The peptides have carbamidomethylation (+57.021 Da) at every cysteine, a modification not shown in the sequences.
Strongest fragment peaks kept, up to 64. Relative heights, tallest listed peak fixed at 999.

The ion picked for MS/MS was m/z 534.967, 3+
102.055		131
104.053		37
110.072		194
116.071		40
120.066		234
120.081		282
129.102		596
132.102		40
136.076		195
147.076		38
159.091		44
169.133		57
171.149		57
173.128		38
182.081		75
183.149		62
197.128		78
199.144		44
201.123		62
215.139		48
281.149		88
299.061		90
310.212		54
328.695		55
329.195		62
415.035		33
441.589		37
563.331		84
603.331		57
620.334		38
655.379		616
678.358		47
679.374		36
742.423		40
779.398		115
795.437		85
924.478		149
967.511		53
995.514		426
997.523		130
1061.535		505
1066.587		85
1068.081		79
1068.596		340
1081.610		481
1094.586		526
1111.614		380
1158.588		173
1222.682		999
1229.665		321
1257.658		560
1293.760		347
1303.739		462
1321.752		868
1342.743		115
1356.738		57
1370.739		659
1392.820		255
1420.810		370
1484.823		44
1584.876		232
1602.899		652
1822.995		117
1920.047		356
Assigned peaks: [(120.066, "y1 +T"), (795.437, "b7"), (924.478, "b8 +E"), (1061.535, "b9 +H"), (1158.588, "b10 +P"), (1257.658, "b11 +V"), (1370.739, "b12 +L"), (742.423, "b13 2+ +L"), (1342.743, "y12-H2O"), (620.334, "b11-H2O 2+"), (102.055, "a1"), (215.139, "a2"), (1229.665, "a11"), (310.212, "int PVL"), (110.072, "H immonium")]
Interpretation: ELRVAPEEHPVLLT
Confidence: 0.99
Formula: C72H119N19O22
Monoisotopic mass: 1601.8777 Da
Share of listed intensity explained: 24%

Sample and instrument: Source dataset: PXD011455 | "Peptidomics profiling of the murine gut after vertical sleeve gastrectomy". The biological source of the sample is Mus musculus. The study asks whether raised plasma GLP-1 and PYY after bariatric surgery come from changes in gut hormone production. Peptides were profiled in stomach, intestinal regions and pancreas of mice after vertical sleeve gastrectomy or sham surgery. Recorded for this sample: extract: 80% acetonitrile supernatant, HLB solid phase extraction, reduced and alkylated peptides. Measurement was carried out with no protease digestion. Acquisition instrument: Q Exactive.